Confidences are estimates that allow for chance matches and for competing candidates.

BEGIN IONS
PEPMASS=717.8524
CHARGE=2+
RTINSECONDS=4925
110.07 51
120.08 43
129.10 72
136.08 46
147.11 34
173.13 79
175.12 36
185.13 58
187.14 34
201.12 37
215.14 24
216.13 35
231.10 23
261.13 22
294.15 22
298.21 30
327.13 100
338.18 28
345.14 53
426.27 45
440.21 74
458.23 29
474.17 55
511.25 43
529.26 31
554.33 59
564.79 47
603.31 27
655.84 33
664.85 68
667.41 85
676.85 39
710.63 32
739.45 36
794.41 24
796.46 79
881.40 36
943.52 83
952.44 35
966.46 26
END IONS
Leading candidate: ETNM[Oxidation]FELQQLR[Label:13C(6)15N(4)] (confident, 99%)
PTMs: oxidation on M4 and a heavy SILAC label on R11 | Mass error: +3.8 ppm | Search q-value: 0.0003 | Source protein: RNA-directed DNA polymerase (ORF, Q94885) | Location: 97-107 | Taxon: Drosophila melanogaster | Order not shown by the fragments: E1-T2
Assignments: 120.08 [imm F] | 185.13 [y1+] | 231.10 [b2+] | 298.21 [y2+] | 327.13 [b3-H2O+] | 345.14 [b3+] | 426.27 [y3+] | 474.17 [b4-H2O+] | 554.33 [y4+] | 667.41 [y5+] | 796.46 [y6+] | 943.52 [y7+]

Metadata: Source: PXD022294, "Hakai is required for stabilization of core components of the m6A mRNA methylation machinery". Source species: Drosophila melanogaster. Conditions of this sample: strain: S2R+; material: cells; silac mix: Hakai knockdown (heavy) vs lacZ control knockdown (light), forward. Digest: trypsin. Fragmentation: HCD; instrument: Q Exactive Plus.